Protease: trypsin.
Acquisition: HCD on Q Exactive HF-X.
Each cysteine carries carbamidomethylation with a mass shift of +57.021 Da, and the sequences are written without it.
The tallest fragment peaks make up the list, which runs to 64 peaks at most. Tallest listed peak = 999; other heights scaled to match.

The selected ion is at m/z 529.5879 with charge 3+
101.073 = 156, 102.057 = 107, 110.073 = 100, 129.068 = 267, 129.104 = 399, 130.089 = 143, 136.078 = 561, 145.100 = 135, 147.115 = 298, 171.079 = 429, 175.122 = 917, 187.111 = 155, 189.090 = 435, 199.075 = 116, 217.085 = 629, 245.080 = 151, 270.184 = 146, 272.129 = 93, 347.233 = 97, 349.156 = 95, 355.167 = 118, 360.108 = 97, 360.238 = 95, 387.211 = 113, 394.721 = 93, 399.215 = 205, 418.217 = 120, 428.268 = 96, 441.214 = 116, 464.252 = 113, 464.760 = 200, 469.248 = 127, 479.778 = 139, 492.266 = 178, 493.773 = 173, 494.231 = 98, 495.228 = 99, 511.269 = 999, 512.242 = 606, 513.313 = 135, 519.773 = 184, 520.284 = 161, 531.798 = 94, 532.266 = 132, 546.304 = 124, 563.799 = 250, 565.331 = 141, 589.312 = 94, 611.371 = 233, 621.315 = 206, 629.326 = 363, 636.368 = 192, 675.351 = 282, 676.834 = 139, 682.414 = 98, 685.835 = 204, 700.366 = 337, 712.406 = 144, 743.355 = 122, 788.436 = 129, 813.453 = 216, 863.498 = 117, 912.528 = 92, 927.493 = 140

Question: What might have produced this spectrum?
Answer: TDEDAQNLAHAM[Oxidation]VR
ID confidence: near certain

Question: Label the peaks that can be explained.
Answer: y1 at 175.122 | y4 at 492.266 | y5 at 629.326 | y6 at 700.366 | y7 at 813.453 | y8 at 927.493 | y8 2+ at 464.252 | y10 2+ at 563.799 | y11 2+ at 621.315 | y12 2+ at 685.835 | y13 2+ at 743.355 | b2 at 217.085 | y4-CH4SO at 428.268 | y5-CH4SO at 565.331 | y6-CH4SO at 636.368 | y8-CH4SO at 863.498 | y9-NH3 2+ at 519.773 | y10-CH4SO 2+ at 531.798 | y11-CH4SO 2+ at 589.312 | y12-H2O 2+ at 676.834 | b2-H2O at 199.075 | a2 at 189.090 | DED internal at 360.108 | imm(Q) at 101.073 | imm(E) at 102.057 | imm(H) at 110.073

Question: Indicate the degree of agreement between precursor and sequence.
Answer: Taking 529.5791 as the calculated m/z, the error equals +16.6 ppm.

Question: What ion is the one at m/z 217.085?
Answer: You are looking at b2 at m/z 217.085, which corresponds to the first 2 residues (TD), charge 1+.

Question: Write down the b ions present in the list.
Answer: b2.

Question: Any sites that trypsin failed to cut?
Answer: Zero missed sites.